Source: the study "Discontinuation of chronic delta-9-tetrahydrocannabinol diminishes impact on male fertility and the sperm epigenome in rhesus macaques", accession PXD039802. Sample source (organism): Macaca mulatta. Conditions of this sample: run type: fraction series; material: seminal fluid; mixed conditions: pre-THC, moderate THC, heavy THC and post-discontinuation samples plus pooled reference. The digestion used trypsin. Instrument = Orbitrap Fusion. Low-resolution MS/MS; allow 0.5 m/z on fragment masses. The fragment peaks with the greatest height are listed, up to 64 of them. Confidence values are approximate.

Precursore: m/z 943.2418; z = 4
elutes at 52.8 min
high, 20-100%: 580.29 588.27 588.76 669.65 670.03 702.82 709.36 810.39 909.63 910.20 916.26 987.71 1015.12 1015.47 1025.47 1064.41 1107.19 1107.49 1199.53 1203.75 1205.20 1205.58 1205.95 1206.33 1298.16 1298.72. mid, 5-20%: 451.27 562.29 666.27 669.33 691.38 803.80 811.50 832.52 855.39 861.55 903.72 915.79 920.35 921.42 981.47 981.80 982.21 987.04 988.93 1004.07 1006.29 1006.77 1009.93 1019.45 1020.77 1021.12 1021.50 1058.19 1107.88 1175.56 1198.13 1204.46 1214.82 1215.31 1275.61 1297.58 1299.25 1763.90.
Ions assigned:
451.27 y1
562.29 y2-H2O
580.29 y2
588.27 b7++
666.27 b9++
669.65 b12+++
691.38 y3-H2O
702.82 b13+++
709.36 y3
810.39 y4
811.50 y4 isotope
832.52 b17+++ or y12++
861.55 b18+++
920.35 y5-H2O
987.71 b21+++
1004.07 b12++
1020.77 y22+++
1025.47 y6
1064.41 b23+++
1107.49 b24+++
1175.56 b7
1204.46 b16++ or a8
1275.61 y8
1298.16 y18++
1763.90 y13
Peptide: [TMTpro]-RLHYGEN[Deamidated]GVQK[TMTpro]DVSQSSSYSQTEEK[TMTpro]
Certainty: 90%
Other possibilities: [TMTpro]-R[Deamidated]LHYGENGVQK[TMTpro]DVSQSSSYSQTEEK[TMTpro], probability 5%
Mods: a TMTpro tag on the N-terminus, deamidation on N7, a TMTpro tag on K11 and a TMTpro tag on K25
Chemical formula: C143[13C]21H260N38[15N]6O56
Precursor mass error: +0.1 ppm
Explained intensity: 50%
Backbone bonds with an ion: 12 of 24
Protein: Semenogelin II (A0A5F8AN13)
Neutral mass: 3768.938 Da